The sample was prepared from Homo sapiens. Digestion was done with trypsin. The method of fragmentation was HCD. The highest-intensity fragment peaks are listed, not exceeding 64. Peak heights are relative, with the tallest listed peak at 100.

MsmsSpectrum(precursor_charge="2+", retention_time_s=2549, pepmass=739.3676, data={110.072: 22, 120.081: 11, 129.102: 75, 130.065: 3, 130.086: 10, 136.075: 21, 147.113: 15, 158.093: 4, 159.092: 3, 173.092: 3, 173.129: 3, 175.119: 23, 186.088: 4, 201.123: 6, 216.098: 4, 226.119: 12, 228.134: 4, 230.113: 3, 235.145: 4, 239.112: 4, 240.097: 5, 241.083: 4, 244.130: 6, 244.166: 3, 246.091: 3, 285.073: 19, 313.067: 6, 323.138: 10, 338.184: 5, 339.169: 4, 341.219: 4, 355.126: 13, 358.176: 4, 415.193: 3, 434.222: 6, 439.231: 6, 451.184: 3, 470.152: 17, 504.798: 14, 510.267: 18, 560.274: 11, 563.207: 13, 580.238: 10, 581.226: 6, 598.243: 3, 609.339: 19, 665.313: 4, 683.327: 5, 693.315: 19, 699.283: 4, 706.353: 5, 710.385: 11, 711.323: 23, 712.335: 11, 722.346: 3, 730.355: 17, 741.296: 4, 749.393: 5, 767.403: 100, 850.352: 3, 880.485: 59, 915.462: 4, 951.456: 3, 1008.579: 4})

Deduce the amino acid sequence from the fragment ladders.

From precursor m/z 739.3676 and charge 2+, the neutral mass comes to 1476.721 Da.

y series, reading in from the C-terminus, initial value water plus a proton (19.018):
y1 175.119: +156.101 = R
y2 338.184: +163.065 = Y
y3 439.231: +101.047 = T
y4 510.267: +71.036 = A
y5 609.339: +99.072 = V
y6 710.385: +101.046 = T
y7 767.403: +57.018 = G
y8 880.485: +113.082 = L/I
y9 1008.579: +128.094 = K
The last y ion falls 469.15 short of MH+, which corresponds to unidentified residues

b ladder as read from the N-terminus, with a proton (1.007) as the base:
b? 241.083: +240.076 = unidentified residues
b? 355.126: +114.043 = N
b? 470.152: +115.026 = D
b? 598.243: +128.091 = K
b? 711.323: +113.080 = L/I

Result: <gap 240.076>NDKLGTVATYR, incomplete where a mass is shown. Each L may be isoleucine.

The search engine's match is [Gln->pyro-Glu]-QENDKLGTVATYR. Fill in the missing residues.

240.076 = [Gln->pyro-Glu]-QE (calculated 240.075)
The peptide's calculated mass is 1476.721 Da.

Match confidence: 0.99
Peak annotations:
  136.075 immonium Y
  158.093 y1-NH3+
  173.092 internal-AT
  173.129 internal-TV-CO
  175.119 y1+
  201.123 internal-TV
  241.083 b2+
  244.130 internal-DK
  338.184 y2+
  355.126 b3+
  439.231 y3+
  470.152 b4+
  504.798 y9++
  510.267 y4+
  580.238 b5-H2O+
  581.226 b5-NH3+
  598.243 b5+
  609.339 y5+
  693.315 b6-H2O+
  710.385 y6+
  711.323 b6+
  730.355 parent-H2O++
  749.393 y7-H2O+
  767.403 y7+
  880.485 y8+
  951.456 b9-NH3+
  1008.579 y9+